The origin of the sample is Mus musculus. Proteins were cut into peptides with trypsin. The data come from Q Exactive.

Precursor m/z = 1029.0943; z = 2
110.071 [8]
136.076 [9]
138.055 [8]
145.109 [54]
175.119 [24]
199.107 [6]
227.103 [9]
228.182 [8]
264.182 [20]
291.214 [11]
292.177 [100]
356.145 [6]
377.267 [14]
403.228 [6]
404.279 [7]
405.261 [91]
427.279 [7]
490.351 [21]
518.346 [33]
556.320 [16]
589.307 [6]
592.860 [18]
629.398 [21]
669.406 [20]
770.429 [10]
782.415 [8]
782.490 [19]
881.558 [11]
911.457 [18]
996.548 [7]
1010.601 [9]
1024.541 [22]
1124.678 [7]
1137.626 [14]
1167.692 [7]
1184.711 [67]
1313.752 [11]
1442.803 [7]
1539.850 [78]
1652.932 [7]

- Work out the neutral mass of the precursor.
  That works out to 2056.174 Da: (m/z − 1.00728) × 2.

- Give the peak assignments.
  175.119: y(1) | 403.228: y(3) | 629.398: y(5) | 1184.711: y(9) | 592.860: y(9)^2 | 1313.752: y(10) | 1442.803: y(11) | 1539.850: y(12) | 770.429: y(12)^2 | 1652.932: y(13) | 292.177: b(1) | 405.261: b(2) | 518.346: b(3) | 1167.692: y(9)-NH3 | 264.182: a(1) | 377.267: a(2) | 490.351: a(3) | 199.107: int(PE-CO) | 227.103: int(PE) | 356.145: int(PEE) | 427.279: int(PGK[+144.1021]) | 556.320: int(EPGK[+144.1021]) | 669.406: int(PGK[+144.1021]EL) | 782.415: int(PEEPGK[+144.1021]) | 782.490: int(PGK[+144.1021]ELI) | 145.109: tag ion

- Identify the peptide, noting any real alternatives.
  [+144.1021]-FLLPEEPGK[+144.1021]ELIVER
Certainty: 99%

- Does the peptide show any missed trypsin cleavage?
  1 altogether: after K9.

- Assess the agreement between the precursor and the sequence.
  Theoretical m/z = 1029.0979, thus error = -3.5 ppm.